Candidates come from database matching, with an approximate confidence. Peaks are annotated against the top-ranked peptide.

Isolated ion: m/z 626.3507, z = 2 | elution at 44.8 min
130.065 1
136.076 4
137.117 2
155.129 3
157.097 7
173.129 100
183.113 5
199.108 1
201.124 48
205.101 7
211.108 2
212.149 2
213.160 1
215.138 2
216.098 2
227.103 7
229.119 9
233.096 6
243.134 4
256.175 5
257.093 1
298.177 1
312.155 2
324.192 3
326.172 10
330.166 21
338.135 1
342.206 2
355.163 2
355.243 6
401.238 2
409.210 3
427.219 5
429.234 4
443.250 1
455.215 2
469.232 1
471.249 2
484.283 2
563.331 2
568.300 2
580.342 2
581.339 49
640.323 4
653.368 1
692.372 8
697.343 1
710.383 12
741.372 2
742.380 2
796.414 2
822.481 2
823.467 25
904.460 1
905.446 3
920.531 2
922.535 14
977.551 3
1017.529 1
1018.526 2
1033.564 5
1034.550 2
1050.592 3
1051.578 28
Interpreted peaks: 155.129 [y1 +K[Label:13C(6)15N(2)]] | 256.175 [y2 +T] | 355.243 [y3 +V] | 484.283 [y4 +E] | 581.339 [y5 +P] | 710.383 [y6 +E] | 823.467 [y7 +L] | 922.535 [y8 +V] | 1051.578 [y9 +E] | 201.124 [b2 +TV] | 330.166 [b3 +E] | 429.234 [b4 +V] | 137.117 [y1-H2O] | 563.331 [y5-H2O] | 692.372 [y6-H2O] | 1033.564 [y9-H2O] | 1034.550 [y9-NH3] | 183.113 [b2-H2O] | 312.155 [b3-H2O] | 173.129 [a2] | 401.238 [a4] | 199.108 [int. EP-CO] | 211.108 [int. VE-H2O] | 213.160 [int. VL] | 215.138 [int. LE-CO] | 227.103 [int. EP] | 229.119 [int. VE] | 243.134 [int. LE] | 324.192 [int. EVL-H2O] | 326.172 [int. PEV] | 342.206 [int. EVL] | 427.219 [int. PEVT] | 455.215 [int. EPEV] | 469.232 [int. LEPE] | 471.249 [int. EVLE]
What it could be:
#1 TVEVLEPEVTK[Label:13C(6)15N(2)] - 0.99
Mods: a heavy SILAC label on K11; Elemental formula: C49[13C]6H94N10[15N]2O20; Calculated monoisotopic mass: 1250.6849 Da; Error: +1.5 ppm; Share of listed intensity explained: 85%; Measured neutral mass: 1250.687 Da

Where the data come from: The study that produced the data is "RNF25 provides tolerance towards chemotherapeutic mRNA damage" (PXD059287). The sample was sourced from Homo sapiens. The enzyme used for digestion was trypsin. Instrument: Q Exactive Plus (fragmentation by HCD).